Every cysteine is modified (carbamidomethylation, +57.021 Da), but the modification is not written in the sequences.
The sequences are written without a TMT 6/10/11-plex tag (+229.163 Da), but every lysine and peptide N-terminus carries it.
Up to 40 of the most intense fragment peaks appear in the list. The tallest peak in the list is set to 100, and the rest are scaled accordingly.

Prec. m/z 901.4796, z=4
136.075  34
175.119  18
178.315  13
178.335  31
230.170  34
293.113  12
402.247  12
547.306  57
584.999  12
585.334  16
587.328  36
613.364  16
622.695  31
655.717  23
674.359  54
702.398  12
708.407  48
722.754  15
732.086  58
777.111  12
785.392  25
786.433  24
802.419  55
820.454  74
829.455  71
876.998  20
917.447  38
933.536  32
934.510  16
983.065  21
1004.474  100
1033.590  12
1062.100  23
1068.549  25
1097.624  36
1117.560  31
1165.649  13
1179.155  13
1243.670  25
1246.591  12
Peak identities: Y immonium (136.075), y1 (175.119), tag ion (230.170), int. YE (293.113), y4 (402.247), b9 3+ (547.306), b10 3+ (584.999), b10 3+ isotope (585.334), y7 (587.328), b11 3+ (622.695), b12 3+ (655.717), y8 (674.359), b14 3+ (708.407), b15 3+ (732.086), y9-NH3 (785.392), b16 3+ (786.433), y9 (802.419), b9 2+ (820.454), b17 3+ (829.455), b10 2+ (876.998), y10 (917.447), b11 2+ (933.536), b20 3+ (934.510), b12 2+ (983.065), y11 (1004.474), b13 2+ (1033.590), b14 2+ (1062.100), b15 2+ (1097.624), y12 (1117.560), b16 2+ (1179.155), b17 2+ (1243.670), y13 (1246.591)
ID: CLREEIHKDLLVTGAYEISDQSGGAGGLR (confidence 0.99)
PTMs: only the fixed ones
Calculated monoisotopic mass: 3601.8928 Da
Precursor mass error: -1.0 ppm
Intensity explained: 89%
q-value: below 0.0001
Source protein: Transmembrane emp24 domain-containing protein 10 (TMED10, P49755)
Location: 43-71
Taxon: Homo sapiens
Neutral mass: 3601.889 Da

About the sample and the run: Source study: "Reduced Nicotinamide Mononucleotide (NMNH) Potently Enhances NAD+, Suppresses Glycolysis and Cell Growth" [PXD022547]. Sample species: Homo sapiens. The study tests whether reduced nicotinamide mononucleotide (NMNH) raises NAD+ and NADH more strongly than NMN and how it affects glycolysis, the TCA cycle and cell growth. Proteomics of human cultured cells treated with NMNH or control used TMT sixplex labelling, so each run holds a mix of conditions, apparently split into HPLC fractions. Experimental condition: material: cultured cells. The protein sample was treated with trypsin for digestion. Peptides were fragmented with HCD and the spectra were recorded on Orbitrap Fusion Lumos.